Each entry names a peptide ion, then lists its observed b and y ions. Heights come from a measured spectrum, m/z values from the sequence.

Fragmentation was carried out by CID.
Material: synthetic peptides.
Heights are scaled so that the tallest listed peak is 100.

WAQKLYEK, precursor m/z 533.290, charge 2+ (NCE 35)
<peaks>
257.642 : 4 [b_4(2+)];
258.124 : 50 [b_2];
276.155 : 14 [y_2];
386.182 : 18 [b_3];
395.716 : 39 [b_6(2+)];
404.732 : 11 [y_6(2+)];
439.219 : 43 [y_3];
440.250 : 29 [y_7(2+)];
460.237 : 7 [b_7(2+)];
514.277 : 11 [b_4];
552.303 : 43 [y_4];
627.361 : 18 [b_5];
680.398 : 57 [y_5];
790.425 : 39 [b_6];
808.456 : 100 [y_6];
879.493 : 54 [y_7];
919.467 : 57 [b_7]
</peaks>

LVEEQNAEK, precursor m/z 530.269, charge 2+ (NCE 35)
<peaks>
213.160 : 25 [b_2];
231.121 : 3 [y_4(2+)];
276.155 : 5 [y_2];
342.202 : 5 [b_3];
347.193 : 4 [y_3];
424.193 : 10 [y_7(2+)];
461.235 : 8 [y_4];
471.245 : 14 [b_4];
473.727 : 5 [y_8(2+)];
589.294 : 10 [y_5];
599.304 : 4 [b_5];
713.346 : 3 [b_6];
718.337 : 19 [y_6];
784.384 : 5 [b_7];
847.379 : 100 [y_7];
913.426 : 8 [b_8];
946.448 : 3 [y_8]
</peaks>

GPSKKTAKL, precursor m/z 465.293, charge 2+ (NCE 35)
<peaks>
155.081 : 2 [b_2];
242.114 : 2 [b_3];
260.197 : 3 [y_2];
331.234 : 1 [y_3];
344.739 : 1 [y_6(2+)];
370.208 : 3 [b_4];
388.255 : 4 [y_7(2+)];
399.745 : 100 [b_8(2+)];
432.282 : 4 [y_4];
436.782 : 3 [y_8(2+)];
498.303 : 2 [b_5];
560.377 : 6 [y_5];
670.388 : 7 [b_7];
688.472 : 4 [y_6];
775.504 : 4 [y_7]
</peaks>

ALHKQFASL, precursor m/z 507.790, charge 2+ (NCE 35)
<peaks>
185.128 : 1 [b_2];
219.134 : 14 [y_2];
290.171 : 1 [y_3];
322.187 : 8 [b_3];
363.208 : 1 [b_6(2+)];
398.727 : 11 [b_7(2+)];
415.730 : 100 [y_7(2+)];
437.239 : 1 [y_4];
442.243 : 22 [b_8(2+)];
450.282 : 3 [b_4];
472.272 : 5 [y_8(2+)];
565.298 : 1 [y_5];
578.341 : 3 [b_5];
693.393 : 15 [y_6];
725.409 : 6 [b_6];
796.446 : 18 [b_7];
830.452 : 9 [y_7];
883.478 : 3 [b_8]
</peaks>

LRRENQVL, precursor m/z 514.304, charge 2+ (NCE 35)
<peaks>
231.170 : 2 [y_2];
270.192 : 2 [b_2];
278.172 : 1 [b_4(2+)];
335.193 : 12 [b_5(2+)];
399.222 : 23 [b_6(2+)];
426.294 : 22 [b_3];
448.757 : 21 [b_7(2+)];
457.762 : 100 [y_7(2+)];
473.272 : 2 [y_4];
555.336 : 1 [b_4];
669.379 : 1 [b_5];
758.416 : 5 [y_6]
</peaks>

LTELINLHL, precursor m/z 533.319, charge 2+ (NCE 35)
<peaks>
215.139 : 35 [b_2];
269.161 : 13 [y_2];
305.190 : 1 [y_5(2+)];
344.182 : 21 [b_3];
382.245 : 13 [y_3];
426.253 : 10 [y_7(2+)];
457.266 : 41 [b_4];
467.771 : 42 [b_8(2+)];
476.777 : 32 [y_8(2+)];
496.288 : 85 [y_4];
570.350 : 28 [b_5];
609.372 : 75 [y_5];
684.393 : 10 [b_6];
722.456 : 52 [y_6];
797.477 : 4 [b_7];
851.499 : 100 [y_7];
934.536 : 11 [b_8];
952.546 : 11 [y_8]
</peaks>

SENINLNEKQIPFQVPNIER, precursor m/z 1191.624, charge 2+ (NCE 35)
<peaks>
628.341 : 36 [y_5];
670.870 : 1 [y_11(2+)];
671.336 : 4 [b_6];
727.410 : 11 [y_6];
785.379 : 1 [b_7];
855.468 : 3 [y_7];
856.460 : 4 [y_14(2+)];
913.002 : 2 [y_15(2+)];
914.421 : 6 [b_8];
970.023 : 8 [y_16(2+)];
1002.537 : 2 [y_8];
1026.565 : 3 [y_17(2+)];
1040.047 : 2 [b_18(2+)];
1042.516 : 3 [b_9];
1083.587 : 15 [y_18(2+)];
1099.589 : 100 [y_9];
1148.108 : 3 [y_19(2+)];
1170.575 : 12 [b_10];
1212.674 : 17 [y_10];
1283.659 : 28 [b_11];
1340.732 : 11 [y_11];
1468.827 : 9 [y_12];
1527.780 : 1 [b_13];
1597.870 : 2 [y_13];
1711.913 : 4 [y_14];
1754.907 : 6 [b_15]
</peaks>

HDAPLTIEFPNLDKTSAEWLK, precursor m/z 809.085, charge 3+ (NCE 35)
<peaks>
253.093 : 10 [b_2];
260.197 : 2 [y_2];
324.130 : 8 [b_3];
374.703 : 2 [b_7(2+)];
417.721 : 1 [y_7(2+)];
421.183 : 1 [b_4];
439.224 : 3 [b_8(2+)];
446.276 : 11 [y_3];
481.769 : 6 [y_8(2+)];
512.759 : 2 [b_9(2+)];
534.267 : 3 [b_5];
539.282 : 3 [y_9(2+)];
561.285 : 1 [b_10(2+)];
575.319 : 4 [y_4];
595.824 : 3 [y_10(2+)];
618.306 : 5 [b_11(2+)];
635.315 : 5 [b_6];
646.356 : 5 [y_5];
652.846 : 3 [y_11(2+)];
674.848 : 8 [b_12(2+)];
701.372 : 43 [y_12(2+)];
732.362 : 5 [b_13(2+)];
733.388 : 13 [y_6];
748.399 : 13 [b_7];
774.906 : 34 [y_13(2+)];
796.409 : 9 [b_14(2+)];
834.436 : 14 [y_7];
839.428 : 9 [y_14(2+)];
846.933 : 6 [b_15(2+)];
877.441 : 28 [b_8];
890.449 : 4 [b_16(2+)];
895.970 : 5 [y_15(2+)];
925.968 : 5 [b_17(2+)];
946.494 : 14 [y_16(2+)];
962.531 : 9 [y_8];
990.489 : 18 [b_18(2+)];
1003.036 : 8 [y_17(2+)];
1024.510 : 29 [b_9];
1051.562 : 100 [y_18(2+)];
1077.557 : 12 [y_9];
1083.529 : 12 [b_19(2+)];
1087.081 : 93 [y_19(2+)];
1121.563 : 3 [b_10];
1140.071 : 4 [b_20(2+)];
1144.594 : 48 [y_20(2+)];
1190.642 : 3 [y_10];
1235.605 : 2 [b_11];
1304.684 : 3 [y_11];
1348.690 : 2 [b_12];
1401.737 : 21 [y_12];
1463.717 : 5 [b_13];
1548.806 : 5 [y_13];
1677.848 : 2 [y_14]
</peaks>

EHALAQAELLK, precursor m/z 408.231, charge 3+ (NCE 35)
<peaks>
130.602 : 3 [y_2(2+)];
147.113 : 8 [y_1];
226.119 : 1 [b_4(2+)];
251.665 : 2 [y_4(2+)];
260.197 : 10 [y_2];
261.637 : 12 [b_5(2+)];
267.109 : 1 [b_2];
287.184 : 16 [y_5(2+)];
325.666 : 72 [b_6(2+)];
338.146 : 6 [b_3];
351.213 : 35 [y_6(2+)];
361.185 : 24 [b_7(2+)];
373.281 : 14 [y_3];
386.732 : 10 [y_7(2+)];
425.706 : 6 [b_8(2+)];
451.230 : 11 [b_4];
478.792 : 1 [y_9(2+)];
482.248 : 12 [b_9(2+)];
502.324 : 29 [y_4];
522.267 : 25 [b_5];
538.790 : 9 [b_10(2+)];
547.322 : 2 [y_10(2+)];
573.361 : 100 [y_5];
650.326 : 8 [b_6];
701.419 : 13 [y_6];
721.363 : 2 [b_7];
963.489 : 1 [b_9]
</peaks>